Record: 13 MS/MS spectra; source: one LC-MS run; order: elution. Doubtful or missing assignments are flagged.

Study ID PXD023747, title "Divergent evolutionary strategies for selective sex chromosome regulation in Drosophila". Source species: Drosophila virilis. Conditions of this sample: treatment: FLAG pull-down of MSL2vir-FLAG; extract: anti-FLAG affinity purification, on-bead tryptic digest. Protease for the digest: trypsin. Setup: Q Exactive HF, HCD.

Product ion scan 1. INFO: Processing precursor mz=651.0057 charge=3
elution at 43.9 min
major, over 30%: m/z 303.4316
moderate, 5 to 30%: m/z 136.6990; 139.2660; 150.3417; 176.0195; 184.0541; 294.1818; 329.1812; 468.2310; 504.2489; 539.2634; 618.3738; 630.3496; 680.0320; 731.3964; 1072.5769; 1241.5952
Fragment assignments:
* 468.2310 = b9++
* 630.3496 = y6
* 539.2634 = b11++
* 1072.5769 = y12
* 731.3964 = y7
Match: KAQANMPHGAAAATPTAVSR with an M+1 precursor
Reliability: 0.90
Backbone bonds with an ion: 5 of 19
Neutral mass: 1949.995 Da (M+1 peak)
Order not shown by the fragments: K1-H8, P15-R20

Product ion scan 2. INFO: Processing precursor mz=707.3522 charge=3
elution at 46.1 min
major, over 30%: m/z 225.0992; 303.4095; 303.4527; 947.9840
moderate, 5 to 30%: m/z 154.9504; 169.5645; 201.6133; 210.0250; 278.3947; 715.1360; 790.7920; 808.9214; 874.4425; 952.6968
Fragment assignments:
* 947.9840 = y15++
* 225.0992 = b2
* 808.9214 = y13++
* 874.4425 = y14++
Match: SHFMPYERNHHQLVPAR with an M+1 precursor
Reliability: 0.60
Neutral mass: 2119.035 Da (M+1 peak)

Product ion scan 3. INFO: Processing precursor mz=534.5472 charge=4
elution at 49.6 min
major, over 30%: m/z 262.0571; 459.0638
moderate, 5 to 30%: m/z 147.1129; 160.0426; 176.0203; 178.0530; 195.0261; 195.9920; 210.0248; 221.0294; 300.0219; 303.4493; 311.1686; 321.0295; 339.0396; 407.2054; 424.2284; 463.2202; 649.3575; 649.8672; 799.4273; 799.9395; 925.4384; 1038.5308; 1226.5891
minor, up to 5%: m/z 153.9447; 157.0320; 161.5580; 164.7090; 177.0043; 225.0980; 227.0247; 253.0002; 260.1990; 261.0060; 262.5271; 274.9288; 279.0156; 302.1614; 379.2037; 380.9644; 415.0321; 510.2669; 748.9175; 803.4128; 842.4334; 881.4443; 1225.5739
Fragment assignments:
* 649.3575 = y11++
* 424.2284 = b4
* 147.1129 = y1
* 407.2054 = b4-NH3
* 311.1686 = b6-NH3++
* 799.4273 = y14++
* 260.1990 = y2
* 881.4443 = b16++
Match: KASHITAQPEREANLDLIK with an M+1 precursor
Reliability: 0.90
Backbone bonds with an ion: 6 of 18
Neutral mass: 2134.160 Da (M+1 peak)
Order not shown by the fragments: K1-H4, T6-Q8, P9-D16

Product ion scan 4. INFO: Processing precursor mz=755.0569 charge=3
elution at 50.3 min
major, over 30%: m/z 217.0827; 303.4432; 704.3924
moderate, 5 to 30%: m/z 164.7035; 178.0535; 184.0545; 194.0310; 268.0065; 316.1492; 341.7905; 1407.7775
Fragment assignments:
* 217.0827 = b2
* 704.3924 = y12++
* 1407.7775 = y12
* 316.1492 = b3
Match: SEVFTYQPEADNTLHVKKR with an M+1 precursor
Reliability: 0.60
Neutral mass: 2262.149 Da (M+1 peak)

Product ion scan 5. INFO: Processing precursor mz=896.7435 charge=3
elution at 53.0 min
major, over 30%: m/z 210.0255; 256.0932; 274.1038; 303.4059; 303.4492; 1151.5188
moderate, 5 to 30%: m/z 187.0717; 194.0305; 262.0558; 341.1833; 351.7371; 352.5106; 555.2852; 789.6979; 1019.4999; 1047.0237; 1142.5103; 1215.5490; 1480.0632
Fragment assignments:
* 256.0932 = b3-H2O
* 274.1038 = b3
* 555.2852 = y5
* 1142.5103 = y21-NH3++
* 1215.5490 = y11
* 187.0717 = b2
Match: EGSIPETAQNNSLMTEDESVHEAAK with an M+1 precursor
Reliability: 0.35
Close rivals: EGSIPETAQNN(deam)SLMTEDESVHEAAK (confidence 0.10); EGSIPETAQN(deam)NSLMTEDESVHEAAK (confidence 0.10)
Neutral mass: 2687.209 Da (M+1 peak)

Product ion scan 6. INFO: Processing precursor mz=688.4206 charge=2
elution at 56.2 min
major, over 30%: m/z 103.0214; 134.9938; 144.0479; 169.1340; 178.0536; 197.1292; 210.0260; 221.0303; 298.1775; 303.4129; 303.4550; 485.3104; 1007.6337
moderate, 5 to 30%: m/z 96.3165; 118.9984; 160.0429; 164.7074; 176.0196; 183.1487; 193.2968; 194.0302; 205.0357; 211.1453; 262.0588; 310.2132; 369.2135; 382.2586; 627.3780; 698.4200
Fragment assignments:
* 1007.6337 = y11
* 169.1340 = a2
* 485.3104 = y5
* 197.1292 = b2
* 298.1775 = b3
* 369.2135 = b4
* 698.4200 = y8
* 627.3780 = y7
* 211.1453 = int. PL
* 183.1487 = int. PL-CO
* 310.2132 = int. PLV
Match: PVTAPLVAAAPVAAK
Reliability: 0.90
Precursor mass error: +2.3 ppm
Backbone bonds with an ion: 6 of 14
Neutral mass: 1374.827 Da
Order not shown by the fragments: P1-V2, P5-V7, P11-K15

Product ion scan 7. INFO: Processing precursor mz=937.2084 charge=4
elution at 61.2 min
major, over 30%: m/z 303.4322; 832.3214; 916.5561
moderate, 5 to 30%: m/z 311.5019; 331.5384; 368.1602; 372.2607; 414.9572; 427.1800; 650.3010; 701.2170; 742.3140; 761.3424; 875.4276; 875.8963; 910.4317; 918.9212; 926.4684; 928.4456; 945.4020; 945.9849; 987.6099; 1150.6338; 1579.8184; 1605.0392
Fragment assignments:
* 916.5561 = y8
* 945.9849 = y17++
* 372.2607 = y3
* 427.1800 = int. PDVD
* 875.8963 = b14-NH3++
* 987.6099 = y9
* 1579.8184 = y14
* 918.9212 = b15-H2O++
* 875.4276 = b14-H2O++
* 368.1602 = b3-NH3
Match: QQQQQERQLEQDLDSPDVDANEYAGIQFVKPK with an M+1 precursor
Reliability: 0.50
Neutral mass: 3744.804 Da (M+1 peak)

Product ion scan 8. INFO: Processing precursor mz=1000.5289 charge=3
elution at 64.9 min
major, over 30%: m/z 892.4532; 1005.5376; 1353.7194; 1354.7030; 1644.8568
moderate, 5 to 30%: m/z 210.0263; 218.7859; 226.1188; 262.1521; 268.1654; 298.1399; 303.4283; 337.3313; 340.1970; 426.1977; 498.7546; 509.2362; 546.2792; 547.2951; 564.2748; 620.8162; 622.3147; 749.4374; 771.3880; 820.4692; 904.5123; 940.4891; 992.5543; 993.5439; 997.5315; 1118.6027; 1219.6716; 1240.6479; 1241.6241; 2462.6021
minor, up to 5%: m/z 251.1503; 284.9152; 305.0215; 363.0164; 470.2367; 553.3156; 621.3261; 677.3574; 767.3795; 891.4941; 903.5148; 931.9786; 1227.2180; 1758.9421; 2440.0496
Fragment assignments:
* 1644.8568 = y16
* 1353.7194 = b12
* 564.2748 = b10++
* 620.8162 = b11++
* 226.1188 = b3
* 940.4891 = b17-NH3++
* 262.1521 = y2
* 891.4941 = b16++
* 677.3574 = b12++
Match: GPAC(cam)LHTLYNLLLAPFDDLLPSGASVSR with an M+2 precursor
Reliability: 0.35
Neutral mass: 2998.565 Da (M+2 peak)

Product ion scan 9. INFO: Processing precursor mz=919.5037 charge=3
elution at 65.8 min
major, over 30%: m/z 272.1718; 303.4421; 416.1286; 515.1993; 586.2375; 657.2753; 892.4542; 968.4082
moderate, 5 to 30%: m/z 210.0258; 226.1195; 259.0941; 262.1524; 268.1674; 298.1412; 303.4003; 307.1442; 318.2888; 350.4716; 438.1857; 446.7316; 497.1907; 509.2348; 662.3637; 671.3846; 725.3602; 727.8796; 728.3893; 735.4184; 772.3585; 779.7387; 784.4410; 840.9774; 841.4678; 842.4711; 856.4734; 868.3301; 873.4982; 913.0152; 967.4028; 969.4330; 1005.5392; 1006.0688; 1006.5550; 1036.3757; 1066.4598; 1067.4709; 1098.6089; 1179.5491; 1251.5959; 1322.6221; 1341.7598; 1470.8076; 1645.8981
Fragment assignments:
* 1341.7598 = y14
* 913.0152 = y19++
* 662.3637 = y14-H2O++
* 856.4734 = y18++
* 842.4711 = y9-NH3 13C
* 671.3846 = y14++
* 735.4184 = y16++
* 1006.0688 = y21++
* 841.4678 = y9-NH3
Match: ATESSGLVSVLIEGAPNSGKSALAANLAK with an M+1 precursor
Reliability: 0.60
Neutral mass: 2755.489 Da (M+1 peak)

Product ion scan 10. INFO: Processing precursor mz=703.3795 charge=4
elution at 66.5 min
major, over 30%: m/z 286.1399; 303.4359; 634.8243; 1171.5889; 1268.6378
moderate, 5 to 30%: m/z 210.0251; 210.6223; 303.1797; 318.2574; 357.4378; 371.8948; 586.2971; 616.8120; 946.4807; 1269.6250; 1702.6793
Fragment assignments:
* 634.8243 = y11++
* 286.1399 = b3
* 1268.6378 = y11
* 1171.5889 = y10
* 586.2971 = y10++
* 946.4807 = y8
Match: GIDVPDIKLVVQYTPPQTTADFVHR with an M+1 precursor
Reliability: 0.60
Neutral mass: 2809.489 Da (M+1 peak)

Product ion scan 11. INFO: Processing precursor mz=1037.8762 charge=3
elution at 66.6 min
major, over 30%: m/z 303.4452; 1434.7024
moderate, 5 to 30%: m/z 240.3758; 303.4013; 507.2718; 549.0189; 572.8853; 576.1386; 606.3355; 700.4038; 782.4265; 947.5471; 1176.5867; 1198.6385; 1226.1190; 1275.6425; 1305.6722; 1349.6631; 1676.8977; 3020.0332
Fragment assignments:
* 1434.7024 = y13
* 782.4265 = b14++
* 1226.1190 = y22++
* 507.2718 = y5
* 1305.6722 = y12
* 1176.5867 = y11
* 1676.8977 = b15
* 1275.6425 = y23++
* 947.5471 = y9
* 606.3355 = y6
Match: KITAFVPRDGSLN(deam)YIEENDEVLVAGFGR with an M+1 precursor
Reliability: 0.80
Close rivals: KITAFVPRDGSLNYIEENDEVLVAGFGR with an M+2 precursor (confidence 0.10)
Neutral mass: 3110.607 Da (M+1 peak)

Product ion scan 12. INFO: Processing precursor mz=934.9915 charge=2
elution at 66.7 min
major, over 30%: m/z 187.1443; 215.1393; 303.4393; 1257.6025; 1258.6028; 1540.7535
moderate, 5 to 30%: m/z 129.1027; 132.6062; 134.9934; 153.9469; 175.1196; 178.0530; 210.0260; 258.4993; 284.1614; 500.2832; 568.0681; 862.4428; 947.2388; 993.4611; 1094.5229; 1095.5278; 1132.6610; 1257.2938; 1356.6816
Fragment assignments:
* 1540.7535 = y13
* 187.1443 = a2
* 1258.6028 = y10 13C
* 1257.6025 = y10
* 215.1393 = b2
* 1095.5278 = y9 13C
* 1094.5229 = y9
* 862.4428 = y7
* 500.2832 = y4
* 284.1614 = int. PSV
* 175.1196 = y1
Match: TLLPSVYTMYAQPLDR with an M+1 precursor
Reliability: 0.99
Backbone bonds with an ion: 7 of 15
Neutral mass: 1867.968 Da (M+1 peak)
Order not shown by the fragments: T1-L2, P4-V6, T8-M9, Y10-Q12, P13-D15

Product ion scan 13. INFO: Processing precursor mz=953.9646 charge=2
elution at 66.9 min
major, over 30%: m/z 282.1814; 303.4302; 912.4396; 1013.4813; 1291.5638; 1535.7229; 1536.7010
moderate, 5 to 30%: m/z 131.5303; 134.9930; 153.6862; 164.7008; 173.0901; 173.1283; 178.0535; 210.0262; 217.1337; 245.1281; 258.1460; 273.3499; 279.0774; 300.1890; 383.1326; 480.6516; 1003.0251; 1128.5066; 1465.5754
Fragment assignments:
* 1535.7229 = y11
* 1013.4813 = y7
* 282.1814 = b3-H2O
* 912.4396 = y6
* 1291.5638 = y9
* 245.1281 = int. PF
* 217.1337 = int. PF-CO
* 1128.5066 = y8
* 258.1460 = int. SVA
* 300.1890 = b3
* 173.1283 = a2
Match: LSVAPFYDTPYYWQR with an M+1 precursor
Reliability: 0.90
Backbone bonds with an ion: 6 of 14
Neutral mass: 1905.915 Da (M+1 peak)
Order not shown by the fragments: L1-V3, P5-F6, P10-R15